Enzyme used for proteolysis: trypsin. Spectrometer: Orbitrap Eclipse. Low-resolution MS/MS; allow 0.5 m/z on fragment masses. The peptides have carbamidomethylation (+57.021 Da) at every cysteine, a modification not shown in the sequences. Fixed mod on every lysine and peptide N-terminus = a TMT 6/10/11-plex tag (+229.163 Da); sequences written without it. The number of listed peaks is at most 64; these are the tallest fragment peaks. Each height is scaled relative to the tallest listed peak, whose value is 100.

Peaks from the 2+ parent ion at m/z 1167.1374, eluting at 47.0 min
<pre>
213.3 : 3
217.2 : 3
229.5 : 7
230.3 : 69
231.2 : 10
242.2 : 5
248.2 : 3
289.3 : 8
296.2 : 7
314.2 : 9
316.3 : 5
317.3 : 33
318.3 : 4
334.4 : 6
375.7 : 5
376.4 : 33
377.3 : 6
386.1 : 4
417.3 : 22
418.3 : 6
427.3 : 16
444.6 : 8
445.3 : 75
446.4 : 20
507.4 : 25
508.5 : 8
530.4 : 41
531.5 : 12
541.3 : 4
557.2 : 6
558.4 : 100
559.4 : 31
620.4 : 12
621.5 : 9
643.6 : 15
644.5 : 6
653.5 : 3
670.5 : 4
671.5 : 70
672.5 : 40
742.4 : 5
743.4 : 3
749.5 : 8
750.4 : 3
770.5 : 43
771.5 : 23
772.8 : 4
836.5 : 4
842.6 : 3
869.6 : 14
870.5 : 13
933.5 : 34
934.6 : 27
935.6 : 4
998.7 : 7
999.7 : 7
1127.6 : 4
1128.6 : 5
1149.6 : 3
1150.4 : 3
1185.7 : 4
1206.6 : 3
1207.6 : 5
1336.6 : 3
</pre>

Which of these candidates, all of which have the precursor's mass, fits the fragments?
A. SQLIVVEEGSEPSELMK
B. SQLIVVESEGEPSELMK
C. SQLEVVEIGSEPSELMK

Choice A (SQLIVVEEGSEPSELMK). Number of matched b and y ions: 16 for A, 13 for B and 12 for C.

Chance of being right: 0.99
Peak assignments: y1 +K (376.4), y2 +M (507.4), y3 +L (620.4), y4 +E (749.5), y5 +S (836.5), y6 +P (933.5), y8 +SE (1149.6), y9 +G (1206.6), b1 +S (317.3), b2 +Q (445.3), b3 +L (558.4), b4 +I (671.5), b5 +V (770.5), b6 +V (869.6), b7 +E (998.7), b8 +E (1127.6), b2-H2O (427.3), b3-NH3 (541.3), b4-H2O (653.5), a1 (289.3), a2 (417.3), a3 (530.4), a4 (643.6), a5 (742.4), y1 iso1 (377.3), b2 iso1 (446.4), y2 iso1 (508.5), b3 iso1 (559.4), b4 iso1 (672.5), y4 iso1 (750.4), b5 iso1 (771.5), y8 iso1 (1150.4)